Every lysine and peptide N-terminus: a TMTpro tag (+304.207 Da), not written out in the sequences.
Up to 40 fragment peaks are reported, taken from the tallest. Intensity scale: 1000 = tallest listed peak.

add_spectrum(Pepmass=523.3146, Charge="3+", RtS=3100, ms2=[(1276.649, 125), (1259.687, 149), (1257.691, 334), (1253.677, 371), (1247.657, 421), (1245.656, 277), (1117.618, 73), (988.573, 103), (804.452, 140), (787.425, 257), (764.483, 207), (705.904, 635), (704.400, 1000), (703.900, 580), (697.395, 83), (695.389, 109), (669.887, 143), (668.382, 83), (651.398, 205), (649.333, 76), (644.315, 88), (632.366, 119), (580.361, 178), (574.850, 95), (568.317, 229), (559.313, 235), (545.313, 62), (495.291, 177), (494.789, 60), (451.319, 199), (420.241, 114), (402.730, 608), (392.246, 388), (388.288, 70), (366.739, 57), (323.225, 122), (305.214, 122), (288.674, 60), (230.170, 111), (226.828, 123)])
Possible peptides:
1) DRLDLAEK: 0.99
Modifications: only the fixed ones
Chemical formula: C56[13C]14H120N14[15N]4O21
Theoretical neutral mass: 1566.9227 Da
Bonds covered: 6 of 7
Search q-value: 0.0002
Protein: Uncharacterized protein (pilF, Q6MGU2)
Taxon: Bdellovibrio bacteriovorus
Precursor neutral mass: 1566.922 Da
Stretches of unproven order: L3-D4
Fragment annotation: b2(2+) at 288.674, whole tag at 305.214, a1 at 392.246, b4(2+) at 402.730, b1 at 420.241, y1 at 451.319, b6(2+) at 494.789, b7(2+) at 559.313, y7(2+) at 574.850, y2 at 580.361, y3 at 651.398, y4 at 764.483, b4-17 at 787.425, b4 at 804.452, b6 at 988.573, b7 at 1117.618

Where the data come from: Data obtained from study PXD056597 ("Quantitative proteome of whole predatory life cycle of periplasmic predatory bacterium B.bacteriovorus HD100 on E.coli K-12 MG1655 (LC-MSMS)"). Species sampled: Bdellovibrio bacteriovorus HD100. Recorded for this sample: strain: HD100 and K-12 MG1655; material: cell pellet; genotype: wild type; medium: Ca/HEPES buffer. Enzyme: trypsin. MS instrument: Orbitrap Fusion Lumos.